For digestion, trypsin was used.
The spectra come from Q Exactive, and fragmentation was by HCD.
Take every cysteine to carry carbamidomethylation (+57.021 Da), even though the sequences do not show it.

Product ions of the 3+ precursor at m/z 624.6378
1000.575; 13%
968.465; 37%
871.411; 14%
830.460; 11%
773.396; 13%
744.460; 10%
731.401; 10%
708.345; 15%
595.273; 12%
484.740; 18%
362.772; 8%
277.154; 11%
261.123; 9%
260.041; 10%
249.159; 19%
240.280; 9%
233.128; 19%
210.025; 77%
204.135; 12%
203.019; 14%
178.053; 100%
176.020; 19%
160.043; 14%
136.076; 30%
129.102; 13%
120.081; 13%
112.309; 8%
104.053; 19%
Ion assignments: y2 204.135, y5 595.273, y6 708.345, y7 871.411, y8 968.465, y8++ 484.740, b7 773.396, y1-H2O 129.102, imm M 104.053, imm F 120.081, imm Y 136.076
Candidate sequences: {"KNTPFGQMPYIEFDGK": "very likely, 90%"}
PTMs: none; Formula: C86H126N20O25S; Share of listed intensity explained: 35%; Cleavages seen: 6 of 15; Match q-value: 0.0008; Precursor neutral mass: 1870.892 Da; Residues whose order the peaks leave open: K1-Q7, E12-D14, G15-K16